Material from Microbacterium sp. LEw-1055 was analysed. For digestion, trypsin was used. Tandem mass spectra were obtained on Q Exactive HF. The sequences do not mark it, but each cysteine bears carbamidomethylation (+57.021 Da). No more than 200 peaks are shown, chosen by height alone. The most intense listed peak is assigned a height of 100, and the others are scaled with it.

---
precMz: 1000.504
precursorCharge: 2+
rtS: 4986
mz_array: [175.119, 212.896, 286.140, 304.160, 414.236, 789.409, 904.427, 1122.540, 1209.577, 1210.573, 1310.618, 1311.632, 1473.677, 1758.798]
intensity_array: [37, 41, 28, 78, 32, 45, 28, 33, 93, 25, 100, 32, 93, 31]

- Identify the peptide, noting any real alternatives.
    KIGDLYTSFADTAAIEER	0.99

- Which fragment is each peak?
  175.12 [y1] | 286.14 [int. IGD] | 304.16 [y2] | 414.24 [b4] | 789.41 [y7] | 904.43 [y8] | 1122.54 [y10] | 1209.58 [y11] | 1210.57 [y11 M+1] | 1310.62 [y12] | 1311.63 [y12 M+1] | 1473.68 [y13] | 1758.80 [y16]

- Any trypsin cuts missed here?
  Cleavage was missed after K1, for a total of 1.